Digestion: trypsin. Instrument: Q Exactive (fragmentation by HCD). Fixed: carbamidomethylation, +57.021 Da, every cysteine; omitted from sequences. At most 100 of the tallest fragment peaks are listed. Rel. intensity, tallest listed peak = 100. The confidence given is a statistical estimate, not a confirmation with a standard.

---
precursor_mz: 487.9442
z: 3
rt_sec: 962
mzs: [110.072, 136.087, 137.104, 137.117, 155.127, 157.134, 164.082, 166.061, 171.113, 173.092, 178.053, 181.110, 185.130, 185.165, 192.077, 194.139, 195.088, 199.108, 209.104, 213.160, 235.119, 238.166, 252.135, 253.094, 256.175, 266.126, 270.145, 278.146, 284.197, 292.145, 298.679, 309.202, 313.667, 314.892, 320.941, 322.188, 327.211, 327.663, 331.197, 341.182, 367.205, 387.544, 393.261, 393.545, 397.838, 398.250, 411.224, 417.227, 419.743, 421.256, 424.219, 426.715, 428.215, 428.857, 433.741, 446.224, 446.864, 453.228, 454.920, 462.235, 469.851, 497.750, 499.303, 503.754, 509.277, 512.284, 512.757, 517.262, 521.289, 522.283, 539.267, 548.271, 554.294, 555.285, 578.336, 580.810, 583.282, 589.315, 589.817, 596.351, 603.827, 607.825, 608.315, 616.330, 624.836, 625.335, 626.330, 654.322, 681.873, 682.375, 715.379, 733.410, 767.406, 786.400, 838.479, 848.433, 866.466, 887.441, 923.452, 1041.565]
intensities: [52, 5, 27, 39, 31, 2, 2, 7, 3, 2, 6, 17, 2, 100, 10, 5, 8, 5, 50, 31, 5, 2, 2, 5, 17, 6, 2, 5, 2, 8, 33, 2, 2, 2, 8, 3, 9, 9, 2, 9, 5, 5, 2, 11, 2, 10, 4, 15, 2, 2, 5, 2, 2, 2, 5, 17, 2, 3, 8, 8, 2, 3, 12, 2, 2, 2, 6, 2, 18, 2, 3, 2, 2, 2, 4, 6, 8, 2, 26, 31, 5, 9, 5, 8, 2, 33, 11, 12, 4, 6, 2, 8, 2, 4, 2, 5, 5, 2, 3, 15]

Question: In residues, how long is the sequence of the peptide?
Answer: Its length is 14 residues.

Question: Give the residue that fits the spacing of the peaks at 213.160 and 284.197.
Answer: The separation is 71.037, consistent with alanine (A) at residue mass 71.037.

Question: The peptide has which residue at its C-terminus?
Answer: K, lysine.

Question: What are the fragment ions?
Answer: {"y1 +K(+8)": 155.13, "y2 +T": 256.18, "y3 +A": 327.21, "y4 +A": 398.25, "y6 +PT": 596.35, "y6++": 298.68, "y7 +H": 733.41, "y7++": 367.21, "y8 +D": 848.43, "y10 +GK(+8)": 1041.57, "y10++": 521.29, "y11++ +H": 589.82, "y11+++": 393.55, "y12++ +A": 625.34, "y12+++": 417.23, "y13++ +I": 681.87, "y13+++": 454.92, "b2 +VI": 213.16, "b3 +A": 284.20, "b4 +H": 421.26, "b8": 866.47, "b8++": 433.74, "b12++": 603.83, "y1-H2O": 137.12, "y2-H2O": 238.17, "y3-H2O": 309.20, "y6-H2O": 578.34, "y10-H2O++": 512.28, "y11-H2O++": 580.81, "y12-H2O++": 616.33, "a2": 185.17, "a4": 393.26, "a8": 838.48, "internal IA-CO": 157.13, "internal PT-CO": 171.11, "internal TA": 173.09, "internal AH-CO": 181.11, "internal IA": 185.13, "internal GK(+8)": 194.14, "internal HG": 195.09, "internal PT": 199.11, "internal AH": 209.10, "internal HP": 235.12, "internal PTA-H2O": 252.14, "internal DH": 253.09, "internal AHG": 266.13, "internal PTA": 270.15, "internal IAH": 322.19, "internal HGK(+8)": 331.20, "internal PTAA": 341.18, "internal HGK(+8)D": 446.22, "Imm-H": 110.07}

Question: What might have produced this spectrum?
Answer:
#1 VIAHGK(+8)DHPTAATK(+8) (0.99)